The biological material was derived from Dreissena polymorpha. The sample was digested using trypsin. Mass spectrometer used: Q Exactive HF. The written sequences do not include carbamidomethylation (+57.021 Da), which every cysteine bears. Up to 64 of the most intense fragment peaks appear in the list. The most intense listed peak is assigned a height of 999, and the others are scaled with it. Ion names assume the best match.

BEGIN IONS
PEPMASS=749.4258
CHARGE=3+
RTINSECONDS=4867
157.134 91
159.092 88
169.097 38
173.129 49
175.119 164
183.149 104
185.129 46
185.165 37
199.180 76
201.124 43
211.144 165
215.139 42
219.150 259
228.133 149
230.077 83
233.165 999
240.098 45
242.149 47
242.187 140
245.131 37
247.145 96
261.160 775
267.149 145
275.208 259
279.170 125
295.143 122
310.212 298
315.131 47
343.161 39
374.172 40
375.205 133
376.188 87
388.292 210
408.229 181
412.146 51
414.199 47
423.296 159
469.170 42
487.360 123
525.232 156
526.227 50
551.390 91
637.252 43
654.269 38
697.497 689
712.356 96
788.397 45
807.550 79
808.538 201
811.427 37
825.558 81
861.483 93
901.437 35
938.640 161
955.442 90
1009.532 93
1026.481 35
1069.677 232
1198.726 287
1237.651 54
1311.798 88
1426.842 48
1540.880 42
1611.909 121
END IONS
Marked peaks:
a2: 233.17
b2: 261.16
y6: 697.50
int PLV: 310.21
y10: 1198.73
int FV-CO: 219.15
y2: 275.21
y9: 1069.68
y3: 388.29
y7-NH3: 808.54
b3: 408.23
int PL: 211.14
y8: 938.64
int PLVI: 423.30
int VQ: 228.13
int FF-CO: 267.15
int IK: 242.19
int FVQ: 375.21
y4: 487.36
int FF: 295.14
y14: 1611.91
int PL-CO: 183.15
int FV: 247.15
y15-H2O^2: 861.48
int PLVIK: 551.39
y11: 1311.80
int DN: 230.08
y7: 825.56
int LQ: 242.15
int QAD: 315.13
int VQAD: 414.20
y13: 1540.88
int LEM: 374.17
int DNL: 343.16
int ML: 245.13
Suggested sequence: IFFVQADNLEMLQPLVIKK (prob. 99%)
Theoretical neutral mass: 2245.2544 Da; Mass error: +0.5 ppm; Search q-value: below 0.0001; Precursor neutral mass: 2245.256 Da; Residues whose order the peaks leave open: I1-F2, V4-Q5, D7-N8, P14-L15